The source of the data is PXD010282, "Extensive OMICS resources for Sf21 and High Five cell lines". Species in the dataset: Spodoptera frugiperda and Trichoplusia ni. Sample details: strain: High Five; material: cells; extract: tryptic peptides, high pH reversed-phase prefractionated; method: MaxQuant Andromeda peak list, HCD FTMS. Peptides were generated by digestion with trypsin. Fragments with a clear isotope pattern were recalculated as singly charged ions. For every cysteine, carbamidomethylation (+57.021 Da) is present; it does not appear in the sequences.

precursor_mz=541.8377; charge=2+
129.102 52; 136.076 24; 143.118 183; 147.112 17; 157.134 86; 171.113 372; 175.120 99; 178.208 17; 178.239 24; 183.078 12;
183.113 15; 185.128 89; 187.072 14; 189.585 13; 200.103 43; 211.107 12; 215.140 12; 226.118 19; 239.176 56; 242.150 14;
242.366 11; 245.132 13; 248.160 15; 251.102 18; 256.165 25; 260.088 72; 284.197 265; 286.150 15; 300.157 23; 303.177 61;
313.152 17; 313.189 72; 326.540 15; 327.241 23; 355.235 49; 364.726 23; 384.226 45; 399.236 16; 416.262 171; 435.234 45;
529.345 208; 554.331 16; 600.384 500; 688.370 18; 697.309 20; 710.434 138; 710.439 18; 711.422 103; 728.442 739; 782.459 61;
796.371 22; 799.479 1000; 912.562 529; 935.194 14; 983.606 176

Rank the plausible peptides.
VALAQALLQR - 0.99

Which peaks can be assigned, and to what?
y1 +R at 175.120 | y2 +Q at 303.177 | y3 +L at 416.262 | y4 +L at 529.345 | y5 +A at 600.384 | y6 +Q at 728.442 | y6++ at 364.726 | y7 +A at 799.479 | y8 +L at 912.562 | y9 +A at 983.606 | b2 +VA at 171.113 | b3 +L at 284.197 | b4 +A at 355.235 | b6 +QA at 554.331 | y2-NH3 at 286.150 | y3-NH3 at 399.236 | y6-NH3 at 711.422 | y7-NH3 at 782.459 | a2 at 143.118 | a4 at 327.241 | int(AL-CO) at 157.134 | int(AL) at 185.128 | int(AQ) at 200.103 | int(LQ) at 242.150 | int(ALA) at 256.165 | int(LAQ) at 313.189 | int(ALAQ) at 384.226

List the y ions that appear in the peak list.
y1, y2, y3, y4, y5, y6, y7, y8 and y9.

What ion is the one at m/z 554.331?
m/z 554.331 is b6: the first 6 residues (VALAQA), charge 1+.